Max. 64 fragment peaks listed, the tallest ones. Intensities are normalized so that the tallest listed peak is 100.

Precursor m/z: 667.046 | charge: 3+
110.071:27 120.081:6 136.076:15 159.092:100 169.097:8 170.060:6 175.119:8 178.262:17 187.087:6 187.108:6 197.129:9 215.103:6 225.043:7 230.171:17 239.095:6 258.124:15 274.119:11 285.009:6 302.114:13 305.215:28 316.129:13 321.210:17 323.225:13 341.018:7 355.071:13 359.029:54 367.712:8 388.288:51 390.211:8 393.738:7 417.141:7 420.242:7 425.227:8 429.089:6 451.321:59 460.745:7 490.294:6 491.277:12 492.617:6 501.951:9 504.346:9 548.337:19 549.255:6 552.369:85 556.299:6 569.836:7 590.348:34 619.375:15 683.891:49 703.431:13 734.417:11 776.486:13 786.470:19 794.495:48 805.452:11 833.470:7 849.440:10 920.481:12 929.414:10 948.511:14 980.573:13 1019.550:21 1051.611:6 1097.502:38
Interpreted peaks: 159.092 (immonium W), 187.108 (a2), 215.103 (b2), 305.215 (intact tag), 417.141 (internal DWD), 451.321 (y1), 552.369 (y2), 619.375 (internal DK[TMTpro]A), 734.417 (internal WDK[TMTpro]), 776.486 (y4-H2O), 794.495 (y4), 805.452 (internal WDK[TMTpro]A), 849.440 (internal DWDK[TMTpro]), 948.511 (b5), 980.573 (y5), 1019.550 (b6), 1051.611 (y6)
Proposed sequence: VDWDK[TMTpro]AWEITK[TMTpro]
Match confidence: near certain
Also possible: none found
Mods: a TMTpro tag on K5 and a TMTpro tag on K11; Molecular formula: C81[13C]14H145N17[15N]4O25; Theoretical neutral mass: 1998.1072 Da; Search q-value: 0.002; Protein: Glycogen phosphorylase, brain form (Pygb, Q8CI94); Species: Mus musculus; Residues whose order the peaks leave open: V1-D2, W3-K5, E8-I9

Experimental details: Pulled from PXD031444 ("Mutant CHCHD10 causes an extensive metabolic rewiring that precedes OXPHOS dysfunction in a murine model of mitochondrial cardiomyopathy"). Sampled organism(s): Mus musculus. Sample conditions: material: heart. Enzymatic digestion was performed using trypsin. The peptide ions were fragmented by HCD; the mass spectrometer was Orbitrap Fusion Lumos.